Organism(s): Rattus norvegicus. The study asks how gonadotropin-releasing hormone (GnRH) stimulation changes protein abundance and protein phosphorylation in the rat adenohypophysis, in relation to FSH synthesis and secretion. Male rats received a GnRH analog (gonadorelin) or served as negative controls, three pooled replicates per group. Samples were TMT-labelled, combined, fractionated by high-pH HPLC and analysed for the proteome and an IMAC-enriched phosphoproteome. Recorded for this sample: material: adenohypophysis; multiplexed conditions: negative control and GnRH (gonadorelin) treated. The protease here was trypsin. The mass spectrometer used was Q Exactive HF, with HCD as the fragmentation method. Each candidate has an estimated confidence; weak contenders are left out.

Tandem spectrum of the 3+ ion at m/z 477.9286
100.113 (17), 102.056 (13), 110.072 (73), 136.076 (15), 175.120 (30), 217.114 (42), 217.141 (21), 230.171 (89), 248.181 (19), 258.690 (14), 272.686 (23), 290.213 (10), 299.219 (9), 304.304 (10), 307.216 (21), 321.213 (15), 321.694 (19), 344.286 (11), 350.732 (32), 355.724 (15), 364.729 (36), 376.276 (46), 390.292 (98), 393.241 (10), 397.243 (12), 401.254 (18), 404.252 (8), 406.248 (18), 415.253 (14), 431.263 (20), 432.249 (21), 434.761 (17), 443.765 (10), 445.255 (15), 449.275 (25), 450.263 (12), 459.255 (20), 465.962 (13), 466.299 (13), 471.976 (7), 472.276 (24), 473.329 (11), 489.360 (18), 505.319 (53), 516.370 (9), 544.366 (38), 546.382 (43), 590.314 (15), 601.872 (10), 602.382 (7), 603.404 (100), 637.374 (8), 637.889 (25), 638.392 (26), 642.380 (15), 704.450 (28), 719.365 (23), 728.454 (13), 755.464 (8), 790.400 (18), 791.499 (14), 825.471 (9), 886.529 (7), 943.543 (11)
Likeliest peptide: [+229.1629]-SC[+57.0215]IEAHEK[+229.1629]
Estimated probability: 0.95
Modifications: a TMT 6/10/11-plex tag on the N-terminus, carbamidomethylation on C2 and a TMT 6/10/11-plex tag on K8
Calculated mass: 1430.7593 Da
Share of listed intensity explained: 25%
Bond coverage: 5 of 7
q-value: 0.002
Protein match: RING-type E3 ubiquitin transferase (Mkrn1, A0A0G2QC40)
Measured neutral mass: 1430.764 Da
Peak annotations: immonium E (102.06) | immonium H (110.07) | tag ion (230.17) | y3++ (321.69) | y1 (376.28) | y2 (505.32) | b3 (590.31) | y3 (642.38) | b4 (719.37) | b5 (790.40)